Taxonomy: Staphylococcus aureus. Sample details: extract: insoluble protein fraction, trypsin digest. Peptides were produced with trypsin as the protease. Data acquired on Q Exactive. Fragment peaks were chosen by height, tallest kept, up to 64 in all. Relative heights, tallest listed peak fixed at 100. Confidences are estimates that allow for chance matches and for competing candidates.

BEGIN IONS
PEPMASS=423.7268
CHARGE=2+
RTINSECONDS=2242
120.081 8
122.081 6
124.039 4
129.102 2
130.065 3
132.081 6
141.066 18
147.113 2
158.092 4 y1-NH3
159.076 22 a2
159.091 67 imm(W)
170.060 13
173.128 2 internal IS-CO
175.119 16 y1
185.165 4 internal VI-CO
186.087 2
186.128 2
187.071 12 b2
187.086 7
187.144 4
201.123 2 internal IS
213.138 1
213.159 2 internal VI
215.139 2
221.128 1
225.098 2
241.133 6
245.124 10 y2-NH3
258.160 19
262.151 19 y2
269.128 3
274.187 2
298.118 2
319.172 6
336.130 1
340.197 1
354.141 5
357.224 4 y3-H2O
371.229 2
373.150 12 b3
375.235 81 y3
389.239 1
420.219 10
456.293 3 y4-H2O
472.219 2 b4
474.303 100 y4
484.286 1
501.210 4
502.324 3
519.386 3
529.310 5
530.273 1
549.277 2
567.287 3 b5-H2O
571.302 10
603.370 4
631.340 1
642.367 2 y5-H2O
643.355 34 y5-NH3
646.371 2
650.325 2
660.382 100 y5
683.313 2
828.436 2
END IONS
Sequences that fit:
  GEWVISR (confidence 99%)
Formula: C38H59N11O11; Mass error: -0.6 ppm
Probably mixed in: DTHFVTFTGSR, 3+, precursor 423.21. Ions: y3 319.172, b3 354.141, y4 420.219, b4 501.210